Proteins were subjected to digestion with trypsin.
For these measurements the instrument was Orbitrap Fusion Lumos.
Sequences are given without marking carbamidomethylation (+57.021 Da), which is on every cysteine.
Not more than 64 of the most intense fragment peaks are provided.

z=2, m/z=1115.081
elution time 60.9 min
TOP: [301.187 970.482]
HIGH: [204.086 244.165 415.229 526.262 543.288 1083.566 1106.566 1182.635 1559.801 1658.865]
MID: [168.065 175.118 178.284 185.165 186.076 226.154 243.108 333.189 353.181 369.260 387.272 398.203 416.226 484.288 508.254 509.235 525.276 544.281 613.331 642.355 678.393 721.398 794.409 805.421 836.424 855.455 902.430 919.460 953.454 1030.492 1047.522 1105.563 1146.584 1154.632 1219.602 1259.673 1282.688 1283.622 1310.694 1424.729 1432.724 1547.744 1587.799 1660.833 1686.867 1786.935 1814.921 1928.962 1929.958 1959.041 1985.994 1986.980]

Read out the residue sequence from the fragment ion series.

Precursor neutral mass is 2228.147 Da (m/z 1115.081, charge state 2+).

y ions in order from the C-terminus, measured from water plus a proton (19.018):
y2 244.165: +225.147 = a mass that would fit K + P
y3 301.187: +57.022 = G
y4 415.229: +114.042 = N
y5 543.288: +128.059 = Q
y6 642.355: +99.067 = V
y7 805.421: +163.066 = Y
y8 919.460: +114.039 = N
y9 1047.522: +128.062 = Q
y10 1146.584: +99.062 = V
y11 1259.673: +113.089 = L/I
Subtracting the last y ion from MH+: 969.48 = an unassigned stretch

Take a proton (1.007) as the start and read the b series from the N-terminus:
b(n) 369.260: +368.253 = an unassigned stretch
b(n) 484.288: +115.028 = D
b(n) 613.331: +129.043 = E
b(n) 855.455: +242.124 = a mass that would fit E + L/I, or K + N
b(n) 970.482: +115.027 = D
b(n) 1083.566: +113.084 = L/I
b(n) 1182.635: +99.069 = V
b(n) 1310.694: +128.059 = Q
b(n) 1424.729: +114.035 = N
b(n) 1587.799: +163.070 = Y
b(n) 1686.867: +99.068 = V
b(n) 1814.921: +128.054 = Q
b(n) 1928.962: +114.041 = N
b(n) 1985.994: +57.032 = G
The whole peptide (MH+ - H2O) lies 225.15 above the last b ion, matching a mass that would fit K + P

Sequence with mass gaps: {368.253}DE{242.124}DLVQNYVQNG{225.147}. Mass does not tell L from I, so L stands for either.

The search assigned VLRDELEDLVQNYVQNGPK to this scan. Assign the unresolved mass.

The gap of 368.253 is VLR, calculated 368.254.
The gap of 242.124 is LE, calculated 242.127.
The gap of 225.147 is PK, calculated 225.148.
Total: 2228.144 Da calculated, 2228.147 Da from the precursor.

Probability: 0.99
Assignments: a2 = 185.165; y2-H2O = 226.154; int. QN = 243.108; y2 = 244.165; y3 = 301.187; b3 = 369.260; y4-NH3 = 398.203; y4 = 415.229; b4 = 484.288; y5-NH3 = 526.262; y5 = 543.288; b5 = 613.331; y6 = 642.355; b13++ = 794.409; y7 = 805.421; b7 = 855.455; y8-NH3 = 902.430; y8 = 919.460; b8-NH3 = 953.454; b8 = 970.482; y9-NH3 = 1030.492; y9 = 1047.522; b9 = 1083.566; prec-NH3++ = 1106.566; y10 = 1146.584; a10 = 1154.632; b10 = 1182.635; y11 = 1259.673; b11 = 1310.694; b12 = 1424.729; a13 = 1559.801; b13 = 1587.799; a14 = 1658.865; b14 = 1686.867; a15 = 1786.935; b15 = 1814.921; b16 = 1928.962; b16 isotope = 1929.958; b17 = 1985.994